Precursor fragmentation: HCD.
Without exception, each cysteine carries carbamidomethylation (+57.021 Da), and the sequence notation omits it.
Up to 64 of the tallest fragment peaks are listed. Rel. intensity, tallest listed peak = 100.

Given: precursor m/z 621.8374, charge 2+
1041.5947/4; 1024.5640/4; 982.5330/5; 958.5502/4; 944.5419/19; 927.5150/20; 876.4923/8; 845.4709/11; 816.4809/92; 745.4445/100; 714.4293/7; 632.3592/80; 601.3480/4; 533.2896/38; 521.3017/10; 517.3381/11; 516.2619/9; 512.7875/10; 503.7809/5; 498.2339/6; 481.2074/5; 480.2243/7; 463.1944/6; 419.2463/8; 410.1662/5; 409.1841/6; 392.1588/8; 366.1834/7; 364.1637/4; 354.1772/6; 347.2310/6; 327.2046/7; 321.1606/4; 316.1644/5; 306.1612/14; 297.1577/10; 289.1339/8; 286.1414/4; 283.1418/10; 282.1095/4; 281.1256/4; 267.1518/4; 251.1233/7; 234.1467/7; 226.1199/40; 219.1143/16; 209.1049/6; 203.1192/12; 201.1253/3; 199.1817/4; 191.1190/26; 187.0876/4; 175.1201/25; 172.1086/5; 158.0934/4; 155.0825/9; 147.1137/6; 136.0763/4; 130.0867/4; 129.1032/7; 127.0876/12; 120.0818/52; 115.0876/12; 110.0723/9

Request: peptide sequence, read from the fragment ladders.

Neutral precursor mass: 1241.660 Da, from m/z 621.8374 at charge 2+.

Series: y; read from: C-terminus; start: water plus a proton (19.018):
y1 175.1201: +156.1023 = R
y2 306.1612: +131.0411 = M
y3 419.2463: +113.0851 = L/I
y4 533.2896: +114.0433 = N
y5 632.3592: +99.0696 = V
y6 745.4445: +113.0853 = L/I
y7 816.4809: +71.0364 = A
y8 944.5419: +128.0610 = Q
y9 1041.5947: +97.0528 = P
From the last y ion to the whole peptide (MH+): 201.07 = possibly N + S (order not shown)

So far the sequence reads [201.07]PQALVNLMR, with masses in place of the unread parts. I and L are not distinguished.

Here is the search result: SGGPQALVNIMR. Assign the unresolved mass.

Gap 201.07 -> SGG (201.075)
Whole peptide: calculated 1241.655 Da, measured 1241.660.

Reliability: 99%
Fragment annotation: 175.1201: y(1), 306.1612: y(2), 419.2463: y(3), 533.2896: y(4), 632.3592: y(5), 745.4445: y(6), 816.4809: y(7), 944.5419: y(8), 1041.5947: y(9), 521.3017: y(9)(2+), 498.2339: b(6), 158.0934: y(1)-NH3, 289.1339: y(2)-NH3, 516.2619: y(4)-NH3, 927.5150: y(8)-NH3, 1024.5640: y(9)-NH3, 512.7875: y(9)-NH3(2+), 281.1256: b(4)-H2O, 409.1841: b(5)-H2O, 410.1662: b(5)-NH3, 480.2243: b(6)-H2O, 481.2074: b(6)-NH3, 127.0876: int GP-CO, 155.0825: int GP, 226.1199: int PQ, 283.1418: int GPQ, 297.1577: int PQA, 327.2046: int LVN, 354.1772: int GPQA